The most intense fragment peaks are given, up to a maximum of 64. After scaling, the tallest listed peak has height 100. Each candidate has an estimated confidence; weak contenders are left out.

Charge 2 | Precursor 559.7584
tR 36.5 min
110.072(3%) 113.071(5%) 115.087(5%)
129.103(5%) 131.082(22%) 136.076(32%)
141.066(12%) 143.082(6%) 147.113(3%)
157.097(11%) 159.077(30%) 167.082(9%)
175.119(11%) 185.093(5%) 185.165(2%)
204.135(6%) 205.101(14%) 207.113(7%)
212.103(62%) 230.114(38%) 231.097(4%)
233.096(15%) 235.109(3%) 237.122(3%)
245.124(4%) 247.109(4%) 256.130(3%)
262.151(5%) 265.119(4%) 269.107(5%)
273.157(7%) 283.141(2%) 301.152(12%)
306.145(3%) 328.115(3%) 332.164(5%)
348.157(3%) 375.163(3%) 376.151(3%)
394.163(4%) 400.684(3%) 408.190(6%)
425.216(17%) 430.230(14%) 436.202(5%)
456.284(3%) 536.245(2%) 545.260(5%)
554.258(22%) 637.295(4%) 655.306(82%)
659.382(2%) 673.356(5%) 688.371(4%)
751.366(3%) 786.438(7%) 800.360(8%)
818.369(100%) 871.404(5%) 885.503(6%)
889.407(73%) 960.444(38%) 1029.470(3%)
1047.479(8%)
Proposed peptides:
1. ASAAYTEYSR (prob. 99%)
Mods: none
Theoretical neutral mass: 1117.5040 Da
Precursor error: -1.6 ppm
Explained intensity: 82%
Bonds covered: 9 of 9
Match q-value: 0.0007
Order not shown by the fragments: none
What each peak is:
115.087	AA-CO internal
131.082	a2
136.076	imm. Y
141.066	b2-H2O
143.082	AA internal
159.077	b2
175.119	y1
207.113	AY-CO internal
212.103	b3-H2O
230.114	b3
231.097	TE internal
235.109	AY internal
237.122	YT-CO internal
245.124	y2-NH3
247.109	YT-H2O internal
262.151	y2
265.119	YT internal
273.157	a4
283.141	b4-H2O
301.152	b4
306.145	AAY internal
376.151	YTE-H2O internal
394.163	YTE internal
400.684	y6-H2O++
408.190	y3-NH3
425.216	y3
436.202	y7-H2O++
536.245	y4-H2O
554.258	y4
637.295	y5-H2O
655.306	y5
800.360	y6-H2O
818.369	y6
871.404	y7-H2O
889.407	y7
960.444	y8
1029.470	y9-H2O
1047.479	y9

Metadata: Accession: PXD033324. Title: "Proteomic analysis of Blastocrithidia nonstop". Protein digestion was performed with trypsin. Acquisition: HCD on LTQ Orbitrap Elite.